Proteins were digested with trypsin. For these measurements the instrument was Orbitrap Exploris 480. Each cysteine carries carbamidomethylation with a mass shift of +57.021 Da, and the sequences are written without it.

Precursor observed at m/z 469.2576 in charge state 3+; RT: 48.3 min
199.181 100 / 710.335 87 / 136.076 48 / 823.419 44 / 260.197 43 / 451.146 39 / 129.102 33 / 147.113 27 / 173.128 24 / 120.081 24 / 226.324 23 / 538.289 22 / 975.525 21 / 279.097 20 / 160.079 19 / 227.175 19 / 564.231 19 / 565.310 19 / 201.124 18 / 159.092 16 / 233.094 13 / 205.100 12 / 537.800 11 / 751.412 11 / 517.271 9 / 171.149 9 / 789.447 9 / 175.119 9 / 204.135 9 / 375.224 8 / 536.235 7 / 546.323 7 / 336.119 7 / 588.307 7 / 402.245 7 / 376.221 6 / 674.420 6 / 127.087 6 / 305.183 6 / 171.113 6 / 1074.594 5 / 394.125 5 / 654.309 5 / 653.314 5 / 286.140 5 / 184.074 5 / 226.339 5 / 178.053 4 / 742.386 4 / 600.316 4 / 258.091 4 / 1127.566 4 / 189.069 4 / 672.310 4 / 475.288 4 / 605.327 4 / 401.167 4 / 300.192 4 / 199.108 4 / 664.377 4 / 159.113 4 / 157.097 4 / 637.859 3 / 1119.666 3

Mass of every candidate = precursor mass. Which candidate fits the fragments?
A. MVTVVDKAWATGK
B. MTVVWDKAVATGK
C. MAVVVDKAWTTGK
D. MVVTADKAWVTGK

Candidate B, MTVVWDKAVATGK. Number of matched b and y ions: 8 for A, 13 for B, 4 for C and 6 for D.

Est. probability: 90%
Matched peaks: 129.10 is y1-H2O; 147.11 is y1; 159.09 is immonium W; 204.14 is y2; 205.10 is a2; 233.09 is b2; 305.18 is y3; 376.22 is y4; 475.29 is y5; 537.80 is y10 2+; 546.32 is y6; 637.86 is y12 2+; 674.42 is y7; 789.45 is y8; 975.53 is y9; 1074.59 is y10
Probable second peptide in the scan: GMSVYGLGR (2+, m/z 470.24): 175.12 is y1; 189.07 is b2; 402.25 is y4; 565.31 is y5; 664.38 is y6; 751.41 is y7